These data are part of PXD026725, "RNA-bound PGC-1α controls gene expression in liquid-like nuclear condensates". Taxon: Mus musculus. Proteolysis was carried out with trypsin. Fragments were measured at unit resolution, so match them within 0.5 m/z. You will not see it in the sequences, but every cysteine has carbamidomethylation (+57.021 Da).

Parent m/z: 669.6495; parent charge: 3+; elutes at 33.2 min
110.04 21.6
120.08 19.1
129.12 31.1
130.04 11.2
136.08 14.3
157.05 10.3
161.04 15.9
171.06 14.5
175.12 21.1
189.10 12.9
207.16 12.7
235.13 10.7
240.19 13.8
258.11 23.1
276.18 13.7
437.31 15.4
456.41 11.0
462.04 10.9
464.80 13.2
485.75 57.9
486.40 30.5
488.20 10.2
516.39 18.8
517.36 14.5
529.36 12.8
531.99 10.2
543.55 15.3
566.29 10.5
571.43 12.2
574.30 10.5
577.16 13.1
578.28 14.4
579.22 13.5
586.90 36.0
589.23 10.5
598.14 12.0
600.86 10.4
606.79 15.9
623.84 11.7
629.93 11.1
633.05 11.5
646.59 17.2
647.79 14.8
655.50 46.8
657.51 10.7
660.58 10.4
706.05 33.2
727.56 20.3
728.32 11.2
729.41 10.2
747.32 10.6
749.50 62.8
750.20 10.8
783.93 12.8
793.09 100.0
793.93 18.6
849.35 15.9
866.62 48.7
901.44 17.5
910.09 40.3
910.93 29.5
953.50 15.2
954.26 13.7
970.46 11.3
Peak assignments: 175.12: y(1); 516.39: y(4); 727.56: y(6); 970.46: y(8); 485.75: y(8)++; 543.55: y(9)++; 586.90: y(10)++; 655.50: y(11)++; 706.05: y(12)++; 749.50: y(13)++; 793.09: y(14)++; 866.62: y(15)++; 910.09: y(16)++; 189.10: b(2); 276.18: b(3); 462.04: b(9)++; 171.06: b(2)-H2O; 258.11: b(3)-H2O; 953.50: y(17)++ or y(8)-NH3; 110.04: immonium H; 120.08: immonium F
Match: TSSFSSTHSDSRPNPPFR (confidence 0.99)
Formula: C85H127N27O30 | Error: +1.2 ppm | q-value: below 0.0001 | Source protein: Actin-binding LIM protein 1 (Ablim1, Q8K4G5) | Protein's organism: Mus musculus | Order taken from the database: T1-S2, S11-R12, P13-N14, P15-F17